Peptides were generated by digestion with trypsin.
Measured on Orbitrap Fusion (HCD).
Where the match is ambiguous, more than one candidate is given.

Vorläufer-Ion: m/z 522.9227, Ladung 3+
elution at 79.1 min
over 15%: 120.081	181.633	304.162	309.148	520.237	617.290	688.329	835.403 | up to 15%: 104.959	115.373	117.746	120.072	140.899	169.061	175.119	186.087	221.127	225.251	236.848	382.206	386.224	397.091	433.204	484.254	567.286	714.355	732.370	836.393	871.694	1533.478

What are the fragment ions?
{"175.119": "y1", "304.162": "y2", "433.204": "y3", "520.237": "y4", "617.290": "y5", "309.148": "y5(2+)", "688.329": "y6", "835.403": "y7", "186.087": "b2", "484.254": "b6", "732.370": "b8", "169.061": "b2-NH3", "567.286": "b7-H2O", "714.355": "b8-H2O", "120.081": "imm(F)"}

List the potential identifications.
{"GQAGGLTFFAPSEER": 0.99}

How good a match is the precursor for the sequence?
Theoretical m/z 522.9231; mass error -0.7 ppm.

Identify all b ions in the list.
b2, b6 and b8.

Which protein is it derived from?
ATP-dependent zinc metalloprotease FTSH 5, chloroplastic (FTSH5, Q9FH02), residues 538 to 552 (other genes whose proteins hold it: 5).